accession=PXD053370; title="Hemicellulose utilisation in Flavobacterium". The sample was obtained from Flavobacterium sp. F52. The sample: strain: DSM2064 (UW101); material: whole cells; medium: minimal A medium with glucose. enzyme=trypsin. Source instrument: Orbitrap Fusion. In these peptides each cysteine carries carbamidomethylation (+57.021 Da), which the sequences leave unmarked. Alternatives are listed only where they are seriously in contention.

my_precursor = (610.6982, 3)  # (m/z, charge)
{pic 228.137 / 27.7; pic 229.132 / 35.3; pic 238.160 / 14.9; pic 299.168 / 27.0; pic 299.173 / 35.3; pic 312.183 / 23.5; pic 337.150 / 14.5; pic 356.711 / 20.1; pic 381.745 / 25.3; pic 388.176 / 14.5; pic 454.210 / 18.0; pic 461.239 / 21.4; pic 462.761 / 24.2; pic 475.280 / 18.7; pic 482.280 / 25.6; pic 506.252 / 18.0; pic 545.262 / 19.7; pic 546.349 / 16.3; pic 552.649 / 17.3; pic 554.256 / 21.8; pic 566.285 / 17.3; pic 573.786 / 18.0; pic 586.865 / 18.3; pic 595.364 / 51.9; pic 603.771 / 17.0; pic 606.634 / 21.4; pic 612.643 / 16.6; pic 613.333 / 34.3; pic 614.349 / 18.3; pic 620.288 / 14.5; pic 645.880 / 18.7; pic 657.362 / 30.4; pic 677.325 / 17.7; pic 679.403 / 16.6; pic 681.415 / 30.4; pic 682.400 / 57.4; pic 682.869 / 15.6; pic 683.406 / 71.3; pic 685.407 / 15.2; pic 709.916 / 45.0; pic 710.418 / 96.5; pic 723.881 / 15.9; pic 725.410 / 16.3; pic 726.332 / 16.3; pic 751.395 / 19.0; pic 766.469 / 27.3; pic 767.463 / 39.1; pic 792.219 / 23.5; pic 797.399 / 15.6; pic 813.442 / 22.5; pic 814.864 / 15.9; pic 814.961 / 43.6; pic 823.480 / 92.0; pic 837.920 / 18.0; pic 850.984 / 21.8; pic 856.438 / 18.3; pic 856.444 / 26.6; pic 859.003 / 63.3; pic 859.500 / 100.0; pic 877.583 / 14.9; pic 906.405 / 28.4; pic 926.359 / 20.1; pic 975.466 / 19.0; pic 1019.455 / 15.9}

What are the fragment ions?
y6++ (381.745), y10++ (595.364), y11++ +T (645.880), y12++ +A (681.415), y13++ +G (709.916), y14++ +L (766.469), y15++ +N (823.480), y16++ +A (859.003), b3+ +IAN (299.173), b9+ (856.444), y10-NH3++ (586.865), y15-NH3++ (814.961), int ANL (299.168), y16++ 13C (859.500)

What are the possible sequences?
  IANLGATTNVLLNFLKK (99%)

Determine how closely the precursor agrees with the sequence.
The m/z calculates to 610.6998, so the error is -2.6 ppm.

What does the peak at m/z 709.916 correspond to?
The signal at m/z 709.916 corresponds to y13++, namely the last 13 residues (GATTNVLLNFLKK), charge 2+.

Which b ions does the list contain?
b3 and b9.